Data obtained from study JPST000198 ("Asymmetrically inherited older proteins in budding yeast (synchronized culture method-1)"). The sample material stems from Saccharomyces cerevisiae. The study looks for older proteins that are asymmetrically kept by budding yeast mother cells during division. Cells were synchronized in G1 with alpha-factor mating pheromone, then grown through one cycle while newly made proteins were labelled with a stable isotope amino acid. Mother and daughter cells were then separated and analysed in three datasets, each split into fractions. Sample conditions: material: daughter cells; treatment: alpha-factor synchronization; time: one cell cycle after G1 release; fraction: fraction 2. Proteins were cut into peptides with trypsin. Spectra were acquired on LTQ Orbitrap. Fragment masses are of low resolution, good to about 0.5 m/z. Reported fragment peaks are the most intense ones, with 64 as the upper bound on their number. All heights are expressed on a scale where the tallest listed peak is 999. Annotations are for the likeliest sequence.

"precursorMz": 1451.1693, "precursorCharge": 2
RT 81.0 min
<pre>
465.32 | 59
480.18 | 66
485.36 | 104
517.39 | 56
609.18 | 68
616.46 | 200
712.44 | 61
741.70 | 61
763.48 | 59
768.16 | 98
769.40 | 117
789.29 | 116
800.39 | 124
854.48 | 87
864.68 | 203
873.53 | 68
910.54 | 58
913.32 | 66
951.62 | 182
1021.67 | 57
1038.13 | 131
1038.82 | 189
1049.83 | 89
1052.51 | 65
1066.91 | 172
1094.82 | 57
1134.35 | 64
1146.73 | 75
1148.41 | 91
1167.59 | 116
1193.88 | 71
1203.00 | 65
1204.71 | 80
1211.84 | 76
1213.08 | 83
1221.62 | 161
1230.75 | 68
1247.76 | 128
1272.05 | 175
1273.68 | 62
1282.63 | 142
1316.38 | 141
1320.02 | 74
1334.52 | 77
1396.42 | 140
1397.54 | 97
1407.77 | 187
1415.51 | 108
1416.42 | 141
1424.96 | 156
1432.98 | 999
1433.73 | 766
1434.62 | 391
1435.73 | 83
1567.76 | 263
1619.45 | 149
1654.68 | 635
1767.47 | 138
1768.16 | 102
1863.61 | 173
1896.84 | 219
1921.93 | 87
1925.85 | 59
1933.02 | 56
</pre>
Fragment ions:
y6+	616.46
y7+	763.48
y8+	864.68
y9+	951.62
y10+	1038.82
y11+	1167.59
y12+	1282.63
y13+	1396.42
y15+	1567.76
y16+	1654.68
y18+	1896.84
y24++	1221.62
y25++	1272.05
y28++	1407.77
b9+	789.29
b12+	1134.35
b13+	1247.76
b14+	1334.52
b17+	1619.45
b19+	1863.61
y10-NH3+	1021.67
b10-NH3+	873.53
b13-NH3+	1230.75
y13+ 13C	1397.54
Peptide call: SSALTASGNTDELSGNNDESSTFGISALR
Match confidence: 99%
Chemical formula: C117H189N35O51
Monoisotopic mass: 2900.3272 Da
Bond coverage: 16 of 28
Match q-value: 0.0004
Source protein: Actin-related protein 2/3 complex subunit 1 (ARC40, P38328)